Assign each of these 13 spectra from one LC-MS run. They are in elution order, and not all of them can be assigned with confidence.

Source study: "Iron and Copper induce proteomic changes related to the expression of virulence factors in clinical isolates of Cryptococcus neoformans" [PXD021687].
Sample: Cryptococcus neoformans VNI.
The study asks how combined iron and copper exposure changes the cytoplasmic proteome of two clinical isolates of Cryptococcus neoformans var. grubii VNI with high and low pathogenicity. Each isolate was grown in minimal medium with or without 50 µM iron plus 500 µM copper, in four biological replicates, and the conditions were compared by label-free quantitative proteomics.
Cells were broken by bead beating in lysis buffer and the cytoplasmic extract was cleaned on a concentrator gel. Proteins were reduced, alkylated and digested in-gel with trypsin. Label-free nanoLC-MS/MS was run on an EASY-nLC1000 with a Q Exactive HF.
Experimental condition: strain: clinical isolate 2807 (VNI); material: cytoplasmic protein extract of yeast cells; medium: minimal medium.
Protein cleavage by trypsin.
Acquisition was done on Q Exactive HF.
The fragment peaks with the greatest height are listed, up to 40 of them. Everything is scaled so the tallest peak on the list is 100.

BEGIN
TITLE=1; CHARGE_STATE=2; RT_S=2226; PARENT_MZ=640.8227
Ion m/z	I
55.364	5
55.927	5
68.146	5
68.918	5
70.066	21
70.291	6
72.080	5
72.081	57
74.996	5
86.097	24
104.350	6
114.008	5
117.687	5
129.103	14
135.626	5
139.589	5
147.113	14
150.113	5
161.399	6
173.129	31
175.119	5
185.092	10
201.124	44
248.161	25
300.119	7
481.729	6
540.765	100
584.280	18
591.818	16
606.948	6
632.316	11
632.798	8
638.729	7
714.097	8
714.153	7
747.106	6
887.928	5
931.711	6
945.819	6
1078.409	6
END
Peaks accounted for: 147.113 is y_1, 248.161 is y_2, 540.765 is y_9++, 584.280 is y_10++, 201.124 is b_2, 129.103 is y_1-H2O, 173.129 is a_2, 632.316 is parent-NH3++, 185.092 is int SP, 300.119 is int PSD, 70.066 is immonium P, 86.097 is immonium L/I
Top candidate: LSPSDEFKETK
P(correct): 0.60

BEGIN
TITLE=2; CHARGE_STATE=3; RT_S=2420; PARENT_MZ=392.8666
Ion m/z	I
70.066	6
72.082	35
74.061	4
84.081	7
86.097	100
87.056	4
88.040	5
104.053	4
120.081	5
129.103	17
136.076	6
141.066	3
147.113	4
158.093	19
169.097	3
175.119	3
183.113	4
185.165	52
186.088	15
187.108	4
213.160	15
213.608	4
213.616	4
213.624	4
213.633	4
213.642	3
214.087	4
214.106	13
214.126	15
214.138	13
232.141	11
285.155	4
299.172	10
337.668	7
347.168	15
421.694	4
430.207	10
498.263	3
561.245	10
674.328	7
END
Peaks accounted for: none made
Top candidate: unknown

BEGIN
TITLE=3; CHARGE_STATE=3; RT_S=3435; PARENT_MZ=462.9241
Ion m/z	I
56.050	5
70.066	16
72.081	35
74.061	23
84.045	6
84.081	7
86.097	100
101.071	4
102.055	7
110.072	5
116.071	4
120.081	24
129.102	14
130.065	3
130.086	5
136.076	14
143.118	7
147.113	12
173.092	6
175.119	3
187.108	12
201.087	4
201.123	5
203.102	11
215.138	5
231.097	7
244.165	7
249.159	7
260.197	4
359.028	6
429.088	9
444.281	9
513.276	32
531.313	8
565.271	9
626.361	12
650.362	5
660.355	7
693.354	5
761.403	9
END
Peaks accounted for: none made
Top candidate: not identified

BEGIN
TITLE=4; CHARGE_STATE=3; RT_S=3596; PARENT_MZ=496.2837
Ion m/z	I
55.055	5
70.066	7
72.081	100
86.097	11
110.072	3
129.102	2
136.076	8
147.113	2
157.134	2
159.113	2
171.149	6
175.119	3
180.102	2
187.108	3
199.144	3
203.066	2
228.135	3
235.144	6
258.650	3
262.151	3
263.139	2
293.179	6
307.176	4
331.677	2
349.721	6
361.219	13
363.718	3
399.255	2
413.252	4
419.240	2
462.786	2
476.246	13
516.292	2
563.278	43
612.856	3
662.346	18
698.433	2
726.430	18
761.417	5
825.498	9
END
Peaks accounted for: none made
Top candidate: none found

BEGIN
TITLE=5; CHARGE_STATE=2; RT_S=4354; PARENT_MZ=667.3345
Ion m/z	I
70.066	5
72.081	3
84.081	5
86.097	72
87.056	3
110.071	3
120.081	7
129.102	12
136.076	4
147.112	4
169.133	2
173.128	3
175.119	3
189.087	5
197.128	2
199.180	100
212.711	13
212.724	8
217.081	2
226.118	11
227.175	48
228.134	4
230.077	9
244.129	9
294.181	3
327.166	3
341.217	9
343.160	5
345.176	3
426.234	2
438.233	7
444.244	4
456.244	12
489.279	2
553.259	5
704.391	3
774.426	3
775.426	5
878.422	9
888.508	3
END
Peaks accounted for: none made
Top candidate: no reliable match

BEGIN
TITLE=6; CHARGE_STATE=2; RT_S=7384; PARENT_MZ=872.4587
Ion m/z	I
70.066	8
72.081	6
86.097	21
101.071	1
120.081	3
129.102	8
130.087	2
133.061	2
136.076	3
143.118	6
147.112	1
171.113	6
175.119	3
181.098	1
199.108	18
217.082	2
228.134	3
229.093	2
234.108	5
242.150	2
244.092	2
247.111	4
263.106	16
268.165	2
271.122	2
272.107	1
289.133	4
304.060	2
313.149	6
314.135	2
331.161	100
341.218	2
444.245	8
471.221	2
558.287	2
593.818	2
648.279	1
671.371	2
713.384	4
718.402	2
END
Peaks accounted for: none made
Top candidate: no confident match

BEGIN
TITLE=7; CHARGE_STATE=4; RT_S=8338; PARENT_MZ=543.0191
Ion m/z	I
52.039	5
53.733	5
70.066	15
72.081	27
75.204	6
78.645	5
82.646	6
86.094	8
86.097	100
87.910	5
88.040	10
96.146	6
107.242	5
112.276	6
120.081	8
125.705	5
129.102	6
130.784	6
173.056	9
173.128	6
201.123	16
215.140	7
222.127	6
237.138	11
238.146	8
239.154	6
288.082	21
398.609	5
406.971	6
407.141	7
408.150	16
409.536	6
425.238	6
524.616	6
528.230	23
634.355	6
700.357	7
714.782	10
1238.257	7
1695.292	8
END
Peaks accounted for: none made
Top candidate: none found

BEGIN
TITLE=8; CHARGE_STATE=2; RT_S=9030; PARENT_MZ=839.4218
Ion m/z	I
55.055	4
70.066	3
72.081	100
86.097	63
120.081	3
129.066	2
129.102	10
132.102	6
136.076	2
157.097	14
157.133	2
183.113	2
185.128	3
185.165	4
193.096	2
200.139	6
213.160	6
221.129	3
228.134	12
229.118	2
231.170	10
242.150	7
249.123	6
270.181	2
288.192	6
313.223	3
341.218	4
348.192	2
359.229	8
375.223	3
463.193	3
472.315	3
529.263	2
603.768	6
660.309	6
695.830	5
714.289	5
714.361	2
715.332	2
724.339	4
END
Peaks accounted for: none made
Top candidate: none found

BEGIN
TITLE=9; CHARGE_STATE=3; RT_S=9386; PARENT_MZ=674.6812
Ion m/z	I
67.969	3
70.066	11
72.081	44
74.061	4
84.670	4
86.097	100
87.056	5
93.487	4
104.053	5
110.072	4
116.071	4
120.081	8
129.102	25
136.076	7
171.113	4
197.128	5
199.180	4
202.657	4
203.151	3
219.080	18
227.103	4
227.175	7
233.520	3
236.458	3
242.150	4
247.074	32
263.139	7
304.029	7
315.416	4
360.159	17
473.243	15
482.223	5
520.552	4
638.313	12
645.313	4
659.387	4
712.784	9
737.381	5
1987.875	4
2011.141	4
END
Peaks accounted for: none made
Top candidate: no confident match

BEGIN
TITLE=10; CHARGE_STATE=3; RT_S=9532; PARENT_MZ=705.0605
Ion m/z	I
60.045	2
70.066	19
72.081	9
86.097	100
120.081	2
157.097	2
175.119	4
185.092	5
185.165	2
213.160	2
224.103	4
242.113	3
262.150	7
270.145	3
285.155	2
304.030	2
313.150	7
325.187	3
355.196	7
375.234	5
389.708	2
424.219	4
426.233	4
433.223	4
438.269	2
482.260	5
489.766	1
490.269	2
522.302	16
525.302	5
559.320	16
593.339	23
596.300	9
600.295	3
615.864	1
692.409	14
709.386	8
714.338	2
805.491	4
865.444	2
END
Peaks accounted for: 175.119 is y_1, 262.150 is y_2, 375.234 is y_3, 522.302 is y_4, 593.339 is y_5, 692.409 is y_6, 805.491 is y_7, 559.320 is y_11++, 615.864 is y_12++, 185.092 is b_2, 482.260 is b_5, 596.300 is b_6, 709.386 is b_7, 865.444 is b_9-H2O, 157.097 is a_2, 185.165 is int LV-CO, 213.160 is int LV, 224.103 is int PSG-H2O, 242.113 is int PSG, 313.150 is int PSGA, 325.187 is int PIN, 355.196 is int LPSG, 426.233 is int PSGAL, 438.269 is int PINI, 525.302 is int PINIS, 60.045 is immonium S, 70.066 is immonium P, 72.081 is immonium V, 86.097 is immonium L/I, 120.081 is immonium F
Top candidate: PSSPINISSLPSGALVAFISR
P(correct): 0.90
Elemental formula: C95H157N25O29 | Calculated monoisotopic mass: 2112.1579 Da

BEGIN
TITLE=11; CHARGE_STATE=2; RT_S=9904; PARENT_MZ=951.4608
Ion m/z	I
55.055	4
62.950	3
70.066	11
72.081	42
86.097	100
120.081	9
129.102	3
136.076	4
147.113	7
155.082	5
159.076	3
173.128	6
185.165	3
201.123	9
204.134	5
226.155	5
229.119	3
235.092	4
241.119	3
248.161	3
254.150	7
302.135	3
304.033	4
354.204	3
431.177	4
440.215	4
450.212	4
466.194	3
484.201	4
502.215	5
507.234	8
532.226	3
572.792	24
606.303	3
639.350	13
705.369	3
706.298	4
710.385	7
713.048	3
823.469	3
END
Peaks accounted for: none made
Top candidate: no reliable match
Part of the spectrum fits: SLDDASDFTESVDLLVPGVGEVVGGSMR [z=3] - 201.123 is b_2, 431.177 is b_4, 450.212 is y_4, 502.215 is b_5, 507.234 is y_5, 606.303 is y_6, 705.369 is y_7

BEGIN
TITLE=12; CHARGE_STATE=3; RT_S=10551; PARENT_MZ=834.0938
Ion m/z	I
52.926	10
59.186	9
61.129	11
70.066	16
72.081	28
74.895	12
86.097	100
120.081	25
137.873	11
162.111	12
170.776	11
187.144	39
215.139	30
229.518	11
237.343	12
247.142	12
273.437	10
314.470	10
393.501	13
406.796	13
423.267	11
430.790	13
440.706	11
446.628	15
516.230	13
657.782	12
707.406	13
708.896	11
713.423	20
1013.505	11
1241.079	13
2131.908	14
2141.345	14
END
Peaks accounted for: none made
Top candidate: no peptide assigned

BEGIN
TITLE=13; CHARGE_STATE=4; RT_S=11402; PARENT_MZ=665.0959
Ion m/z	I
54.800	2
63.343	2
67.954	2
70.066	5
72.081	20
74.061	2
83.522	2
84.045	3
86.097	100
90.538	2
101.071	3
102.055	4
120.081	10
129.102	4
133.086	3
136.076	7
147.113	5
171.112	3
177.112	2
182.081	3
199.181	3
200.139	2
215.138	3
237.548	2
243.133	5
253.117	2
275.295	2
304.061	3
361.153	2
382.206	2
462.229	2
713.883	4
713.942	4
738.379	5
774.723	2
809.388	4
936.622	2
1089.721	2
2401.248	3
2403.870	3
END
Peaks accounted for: none made
Top candidate: no reliable match